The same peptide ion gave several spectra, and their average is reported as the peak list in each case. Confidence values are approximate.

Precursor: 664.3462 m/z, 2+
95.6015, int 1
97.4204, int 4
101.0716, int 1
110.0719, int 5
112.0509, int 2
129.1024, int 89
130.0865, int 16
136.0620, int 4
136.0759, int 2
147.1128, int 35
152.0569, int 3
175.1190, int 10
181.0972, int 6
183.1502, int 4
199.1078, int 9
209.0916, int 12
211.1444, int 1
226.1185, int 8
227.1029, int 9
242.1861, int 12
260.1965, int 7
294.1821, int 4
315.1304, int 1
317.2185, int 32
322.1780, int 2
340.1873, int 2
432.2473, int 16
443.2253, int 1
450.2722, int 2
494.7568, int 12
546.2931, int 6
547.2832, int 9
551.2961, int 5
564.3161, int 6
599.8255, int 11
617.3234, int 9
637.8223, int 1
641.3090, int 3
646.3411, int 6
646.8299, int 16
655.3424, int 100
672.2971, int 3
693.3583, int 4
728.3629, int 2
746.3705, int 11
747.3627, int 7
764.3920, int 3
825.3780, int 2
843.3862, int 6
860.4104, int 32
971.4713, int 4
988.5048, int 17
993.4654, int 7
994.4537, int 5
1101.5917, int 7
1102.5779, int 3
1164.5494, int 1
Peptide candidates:
#1 EPIKNEANN[Deamidated]GLK (99%)
Formula: C56H94N16O21
Intensity explained: 85%
Bonds covered: 11 of 11
Taxon: Escherichia coli
Residues the ladder does not order: none
Fragment assignments: 147.1128: y1, 260.1965: y2, 317.2185: y3, 432.2473: y4, 546.2931: y5, 617.3234: y6, 746.3705: y7, 860.4104: y8, 988.5048: y9, 494.7568: y9++, 1101.5917: y10, 551.2961: y10++, 599.8255: y11++, 227.1029: b2, 340.1873: b3, 129.1024: y1-H2O, 130.0865: y1-NH3, 242.1861: y2-H2O, 728.3629: y7-H2O, 843.3862: y8-NH3, 971.4713: y9-NH3, 209.0916: b2-H2O, 322.1780: b3-H2O, 450.2722: b4-H2O, 564.3161: b5-H2O, 693.3583: b6-H2O, 764.3920: b7-H2O, 993.4654: b9-H2O, 994.4537: b9-NH3, 1164.5494: b11-NH3, 199.1078: a2, 655.3424: p-H2O++, 183.1502: int. PI-CO, 211.1444: int. PI, 315.1304: int. NEA, 443.2253: int. KNEA, 747.3627: y7 isotope, 1102.5779: y10 isotope

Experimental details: The origin of the sample is Escherichia coli. Ions fragmented via HCD.